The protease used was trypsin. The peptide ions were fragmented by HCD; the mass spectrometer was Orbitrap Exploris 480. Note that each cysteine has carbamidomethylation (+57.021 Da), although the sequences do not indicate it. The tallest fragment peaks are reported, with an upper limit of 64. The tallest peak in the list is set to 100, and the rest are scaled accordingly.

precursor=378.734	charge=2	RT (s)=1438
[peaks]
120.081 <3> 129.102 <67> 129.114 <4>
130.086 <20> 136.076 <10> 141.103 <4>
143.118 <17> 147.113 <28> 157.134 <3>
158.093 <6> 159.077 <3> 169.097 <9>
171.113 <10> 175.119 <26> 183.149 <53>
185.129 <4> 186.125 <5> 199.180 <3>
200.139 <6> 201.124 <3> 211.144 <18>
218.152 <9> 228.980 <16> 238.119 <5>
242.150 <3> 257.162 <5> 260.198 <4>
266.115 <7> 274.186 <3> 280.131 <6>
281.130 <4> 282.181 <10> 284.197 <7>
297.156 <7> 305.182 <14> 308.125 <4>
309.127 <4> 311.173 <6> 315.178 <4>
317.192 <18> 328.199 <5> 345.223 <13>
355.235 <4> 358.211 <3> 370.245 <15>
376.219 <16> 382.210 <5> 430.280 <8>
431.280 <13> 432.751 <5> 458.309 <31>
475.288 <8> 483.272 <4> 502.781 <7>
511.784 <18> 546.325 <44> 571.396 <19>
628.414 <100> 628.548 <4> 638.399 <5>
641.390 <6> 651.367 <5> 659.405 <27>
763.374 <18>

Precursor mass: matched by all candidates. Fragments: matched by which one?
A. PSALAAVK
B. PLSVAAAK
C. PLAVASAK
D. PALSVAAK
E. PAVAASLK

PLAVASAK, candidate C. Number of matched b and y ions: 2 for A, 5 for B, 9 for C, 6 for D and 4 for E.

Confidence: almost certain
Fragment ions: 129.10 y_1-H2O, 183.15 a_2, 546.33 y_6, 147.11 y_1, 659.41 y_7, 130.09 y_1-NH3, 211.14 b_2, 376.22 y_4, 305.18 y_3, 282.18 b_3, 218.15 y_2, 475.29 y_5, 284.20 internal LAV, 200.14 y_2-H2O, 355.24 internal LAVA, 358.21 y_4-H2O, 201.12 y_2-NH3, 242.15 internal AVA